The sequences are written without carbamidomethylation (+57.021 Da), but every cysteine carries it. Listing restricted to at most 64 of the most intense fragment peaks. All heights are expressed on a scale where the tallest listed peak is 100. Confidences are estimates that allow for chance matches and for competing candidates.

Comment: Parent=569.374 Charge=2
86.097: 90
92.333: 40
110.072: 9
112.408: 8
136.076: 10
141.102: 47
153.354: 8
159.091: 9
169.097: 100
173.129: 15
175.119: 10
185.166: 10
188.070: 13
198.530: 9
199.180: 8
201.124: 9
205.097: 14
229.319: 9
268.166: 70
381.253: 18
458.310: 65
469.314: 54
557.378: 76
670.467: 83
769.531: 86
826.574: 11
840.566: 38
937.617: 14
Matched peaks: 86.097 = Imm-L/I, 141.102 = internal-PA-CO, 169.097 = internal-PA, 173.129 = a(2), 175.119 = y(1), 201.124 = b(2), 268.166 = internal-PAV, 381.253 = internal-PAVI, 458.310 = y(4), 469.314 = y(9)++, 557.378 = y(5), 670.467 = y(6), 769.531 = y(7), 840.566 = y(8), 937.617 = y(9)
Top hit: LSPAVIVGLLR [99%]
PTMs: none; Calculated monoisotopic mass: 1136.7281 Da; Organism: Mus musculus; Measured neutral mass: 1136.733 Da; Residues the ladder does not order: L1-S2, G8-L10

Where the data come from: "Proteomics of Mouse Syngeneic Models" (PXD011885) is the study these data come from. Biological source: Mus musculus. Recorded for this sample: strain: A20; tumor type: B cell lymphoma; extract: membrane-enriched fraction. Protease used: trypsin. Instrument used: Q Exactive. Fragmentation used: HCD.